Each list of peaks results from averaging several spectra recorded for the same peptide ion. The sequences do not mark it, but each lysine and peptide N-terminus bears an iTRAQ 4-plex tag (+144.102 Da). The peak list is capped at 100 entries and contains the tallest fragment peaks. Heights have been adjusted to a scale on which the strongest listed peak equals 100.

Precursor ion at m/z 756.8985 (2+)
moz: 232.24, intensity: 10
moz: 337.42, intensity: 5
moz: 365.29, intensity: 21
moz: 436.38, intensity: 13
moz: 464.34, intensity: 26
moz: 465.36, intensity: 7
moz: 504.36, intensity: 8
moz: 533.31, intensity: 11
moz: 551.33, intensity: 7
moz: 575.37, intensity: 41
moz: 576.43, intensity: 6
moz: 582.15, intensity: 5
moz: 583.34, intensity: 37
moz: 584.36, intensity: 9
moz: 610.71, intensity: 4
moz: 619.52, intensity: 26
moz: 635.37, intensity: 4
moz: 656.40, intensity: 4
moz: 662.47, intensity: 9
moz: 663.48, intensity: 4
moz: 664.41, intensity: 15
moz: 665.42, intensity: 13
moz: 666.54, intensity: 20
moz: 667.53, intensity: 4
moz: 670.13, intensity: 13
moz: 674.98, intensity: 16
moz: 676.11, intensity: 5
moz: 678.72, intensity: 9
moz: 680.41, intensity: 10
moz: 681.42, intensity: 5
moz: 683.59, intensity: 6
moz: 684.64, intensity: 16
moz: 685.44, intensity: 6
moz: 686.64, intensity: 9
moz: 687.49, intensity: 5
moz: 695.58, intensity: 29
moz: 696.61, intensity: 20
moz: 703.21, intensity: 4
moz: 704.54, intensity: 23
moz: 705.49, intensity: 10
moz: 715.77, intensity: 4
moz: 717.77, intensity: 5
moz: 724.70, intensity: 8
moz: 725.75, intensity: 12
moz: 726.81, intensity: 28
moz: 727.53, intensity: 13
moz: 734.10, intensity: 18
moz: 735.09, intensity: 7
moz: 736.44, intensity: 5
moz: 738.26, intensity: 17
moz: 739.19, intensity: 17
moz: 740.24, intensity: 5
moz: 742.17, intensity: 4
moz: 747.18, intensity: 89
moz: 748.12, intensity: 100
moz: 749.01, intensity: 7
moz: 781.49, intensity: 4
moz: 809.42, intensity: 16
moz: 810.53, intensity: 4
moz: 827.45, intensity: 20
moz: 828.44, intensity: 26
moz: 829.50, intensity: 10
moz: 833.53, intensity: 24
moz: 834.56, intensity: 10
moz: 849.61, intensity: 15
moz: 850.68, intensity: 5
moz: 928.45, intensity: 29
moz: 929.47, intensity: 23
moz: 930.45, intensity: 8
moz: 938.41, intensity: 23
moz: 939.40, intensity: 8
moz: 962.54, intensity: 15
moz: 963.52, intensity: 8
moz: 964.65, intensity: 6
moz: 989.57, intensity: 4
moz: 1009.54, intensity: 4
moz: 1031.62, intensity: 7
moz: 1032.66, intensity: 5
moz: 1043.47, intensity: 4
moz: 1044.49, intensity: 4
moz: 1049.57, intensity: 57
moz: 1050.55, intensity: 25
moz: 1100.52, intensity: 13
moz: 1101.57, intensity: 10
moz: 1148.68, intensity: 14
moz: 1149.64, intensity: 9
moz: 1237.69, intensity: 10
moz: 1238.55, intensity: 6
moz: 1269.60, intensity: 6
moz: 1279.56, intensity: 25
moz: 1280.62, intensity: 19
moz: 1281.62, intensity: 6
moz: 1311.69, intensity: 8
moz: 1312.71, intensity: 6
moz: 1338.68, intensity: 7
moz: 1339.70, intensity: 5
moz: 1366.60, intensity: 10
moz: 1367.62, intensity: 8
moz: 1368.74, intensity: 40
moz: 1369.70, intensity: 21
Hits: {"GYVSEEEAGKR": 0.98}
Theoretical neutral mass: 1511.7824 Da
Cleavages seen: 9 of 10
Interpreted peaks: [(504.36, "y3"), (575.37, "y4"), (704.54, "y5"), (833.53, "y6"), (962.54, "y7"), (1049.57, "y8"), (1148.68, "y9"), (1311.69, "y10"), (656.40, "y10++"), (365.29, "b2"), (464.34, "b3"), (551.33, "b4"), (680.41, "b5"), (809.42, "b6"), (938.41, "b7"), (1009.54, "b8"), (1338.68, "b10"), (1031.62, "y8-H2O"), (533.31, "b4-H2O"), (662.47, "b5-H2O"), (436.38, "a3"), (781.49, "a6"), (748.12, "p-H2O++"), (465.36, "b3 isotope"), (576.43, "y4 isotope"), (663.48, "b5-H2O isotope"), (681.42, "b5 isotope"), (705.49, "y5 isotope"), (810.53, "b6 isotope"), (834.56, "y6 isotope"), (939.40, "b7 isotope"), (963.52, "y7 isotope"), (1050.55, "y8 isotope"), (1149.64, "y9 isotope"), (1312.71, "y10 isotope"), (1339.70, "b10 isotope")]

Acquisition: Organism: Arabidopsis thaliana. Fragmentation mode: CID. The fragment scans are low resolution (about ±0.5 m/z).